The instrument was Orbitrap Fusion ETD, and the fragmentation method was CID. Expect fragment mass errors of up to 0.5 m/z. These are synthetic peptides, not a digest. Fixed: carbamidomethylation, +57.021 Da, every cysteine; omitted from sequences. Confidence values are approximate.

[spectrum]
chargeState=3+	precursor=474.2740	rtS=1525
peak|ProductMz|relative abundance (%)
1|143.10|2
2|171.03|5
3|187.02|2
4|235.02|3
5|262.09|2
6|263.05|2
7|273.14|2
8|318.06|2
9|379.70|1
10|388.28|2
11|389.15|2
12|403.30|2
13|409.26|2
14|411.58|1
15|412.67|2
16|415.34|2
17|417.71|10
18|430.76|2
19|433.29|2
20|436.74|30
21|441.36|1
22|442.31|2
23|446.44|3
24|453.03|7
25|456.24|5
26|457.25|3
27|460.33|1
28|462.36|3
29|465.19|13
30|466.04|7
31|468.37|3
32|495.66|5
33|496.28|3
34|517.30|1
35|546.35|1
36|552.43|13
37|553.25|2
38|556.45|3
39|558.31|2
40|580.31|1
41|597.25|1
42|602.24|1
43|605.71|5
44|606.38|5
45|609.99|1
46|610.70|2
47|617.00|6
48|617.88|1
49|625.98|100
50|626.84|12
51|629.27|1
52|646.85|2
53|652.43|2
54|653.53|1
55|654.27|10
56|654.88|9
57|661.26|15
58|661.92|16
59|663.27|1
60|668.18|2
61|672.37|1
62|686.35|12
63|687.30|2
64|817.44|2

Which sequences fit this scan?
VAFLTKEDELKK
Match probability: 0.99
Lower-ranked matches: nothing close

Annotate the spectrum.
171.03 = b2, 318.06 = b3, 417.71 = y10^3+, 436.74 = y7-NH3^2+ or y7-H2O^2+, 453.03 = b8^2+, 552.43 = y9^2+, 625.98 = y10^2+, 661.26 = y11^2+

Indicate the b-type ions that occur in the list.
b2, b3 and b8.

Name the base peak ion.
m/z 625.98 represents y10^2+, namely the last 10 residues (FLTKEDELKK), charge 2+.

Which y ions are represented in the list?
y9, y10 and y11.